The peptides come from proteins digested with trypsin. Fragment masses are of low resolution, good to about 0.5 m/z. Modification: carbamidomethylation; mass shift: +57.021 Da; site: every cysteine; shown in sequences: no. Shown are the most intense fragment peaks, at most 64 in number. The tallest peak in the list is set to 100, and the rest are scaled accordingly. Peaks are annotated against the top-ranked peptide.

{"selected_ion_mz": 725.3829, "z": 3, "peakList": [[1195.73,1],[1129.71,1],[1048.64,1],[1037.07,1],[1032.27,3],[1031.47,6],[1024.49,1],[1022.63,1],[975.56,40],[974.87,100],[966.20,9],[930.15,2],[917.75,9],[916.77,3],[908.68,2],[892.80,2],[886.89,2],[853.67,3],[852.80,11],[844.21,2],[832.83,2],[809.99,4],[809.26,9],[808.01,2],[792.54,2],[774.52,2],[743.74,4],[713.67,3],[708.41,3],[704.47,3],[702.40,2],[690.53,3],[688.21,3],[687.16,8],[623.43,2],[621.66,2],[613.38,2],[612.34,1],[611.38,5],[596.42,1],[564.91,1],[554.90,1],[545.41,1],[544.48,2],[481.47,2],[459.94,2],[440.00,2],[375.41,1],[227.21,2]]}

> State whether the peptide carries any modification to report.
Modifications to report: none.

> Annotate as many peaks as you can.
687.16 is y11^2 | 743.74 is y12^2 | 774.52 is y6 | 809.26 is y13^2 | 852.80 is y14^2 | 974.87 is y16^2

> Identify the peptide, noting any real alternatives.
LIDESMLEDLKLTEQQIR (confident)

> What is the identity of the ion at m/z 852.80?
The ion y14^2 gives the peak at m/z 852.80; it corresponds to the last 14 residues (SMLEDLKLTEQQIR), charge 2+.

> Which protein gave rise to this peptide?
UPF0354 protein NWMN_1636 (NWMN_1636, A6QHS6), residues 129 to 146.

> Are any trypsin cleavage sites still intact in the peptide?
1; cleavage was missed after K11.

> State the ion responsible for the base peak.
It is y16^2 at m/z 974.87: the last 16 residues (DESMLEDLKLTEQQIR), charge 2+.